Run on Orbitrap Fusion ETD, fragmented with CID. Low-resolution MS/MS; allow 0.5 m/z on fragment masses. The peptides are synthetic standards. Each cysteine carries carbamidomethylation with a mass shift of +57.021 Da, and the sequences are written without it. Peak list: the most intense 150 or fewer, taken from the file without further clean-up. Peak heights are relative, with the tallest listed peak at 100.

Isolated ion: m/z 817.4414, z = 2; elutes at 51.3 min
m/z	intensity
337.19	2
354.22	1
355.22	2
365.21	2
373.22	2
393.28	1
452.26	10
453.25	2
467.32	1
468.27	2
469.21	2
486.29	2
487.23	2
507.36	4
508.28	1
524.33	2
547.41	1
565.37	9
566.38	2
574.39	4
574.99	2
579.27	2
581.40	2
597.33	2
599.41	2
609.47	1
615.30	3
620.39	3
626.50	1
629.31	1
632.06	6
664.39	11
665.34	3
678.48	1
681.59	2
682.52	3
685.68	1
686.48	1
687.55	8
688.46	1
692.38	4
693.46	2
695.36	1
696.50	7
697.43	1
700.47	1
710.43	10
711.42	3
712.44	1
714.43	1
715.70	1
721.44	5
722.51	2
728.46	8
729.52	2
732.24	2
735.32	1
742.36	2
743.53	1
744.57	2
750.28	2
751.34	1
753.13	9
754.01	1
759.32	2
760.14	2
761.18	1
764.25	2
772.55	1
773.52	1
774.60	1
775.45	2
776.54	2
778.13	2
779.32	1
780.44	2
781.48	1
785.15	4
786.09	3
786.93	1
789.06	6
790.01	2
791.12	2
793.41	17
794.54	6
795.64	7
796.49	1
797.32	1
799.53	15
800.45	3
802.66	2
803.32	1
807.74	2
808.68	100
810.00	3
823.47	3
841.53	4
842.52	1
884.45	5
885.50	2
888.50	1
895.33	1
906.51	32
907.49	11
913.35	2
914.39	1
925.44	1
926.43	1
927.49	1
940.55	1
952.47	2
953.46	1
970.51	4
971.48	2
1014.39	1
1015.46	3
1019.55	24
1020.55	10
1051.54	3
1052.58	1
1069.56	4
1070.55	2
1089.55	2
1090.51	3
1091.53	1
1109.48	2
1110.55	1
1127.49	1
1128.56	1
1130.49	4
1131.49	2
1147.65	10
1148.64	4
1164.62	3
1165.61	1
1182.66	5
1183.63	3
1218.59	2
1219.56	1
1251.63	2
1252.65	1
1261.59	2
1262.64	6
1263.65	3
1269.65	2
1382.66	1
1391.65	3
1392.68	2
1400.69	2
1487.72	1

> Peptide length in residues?
Its length is 14 residues.

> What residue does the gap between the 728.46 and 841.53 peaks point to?
Between the peaks lies a gap of 113.07, matching leucine or isoleucine (L/I), for which the residue mass is 113.08.

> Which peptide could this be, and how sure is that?
EIEDKILEVLSMSK [very strong, 99%]

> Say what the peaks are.
prec-H2O^2+	808.68
y8	906.51
y9	1019.55
y7	793.41
y6	664.39
y8 isotope	907.49
y4	452.26
y10	1147.65
y9 isotope	1020.55
b6-H2O	710.43
y13^2+	753.13
y5	565.37
b6	728.46
y12^2+	696.50
y11	1262.64
y7 isotope	794.54
b10	1182.66
y10^2+	574.39
y10 isotope	1148.64
b7	841.53
b8	970.51
b9	1069.56
y6 isotope	665.34
b10-H2O	1164.62
y11 isotope	1263.65
b7-H2O	823.47
b5	615.30
b9-H2O	1051.54
b10 isotope	1183.63
y3	365.21
b8-H2O	952.47
b6 isotope	729.52
y7-H2O	775.45
y4 isotope	453.25
b8 isotope	971.48
y5 isotope	566.38
b9 isotope	1070.55
b7 isotope	842.52

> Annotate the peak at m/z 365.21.
m/z 365.21 corresponds to y3, i.e. the last 3 residues (MSK), charge 1+.

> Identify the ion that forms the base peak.
m/z 808.68 = prec-H2O^2+; the whole peptide after loss of water.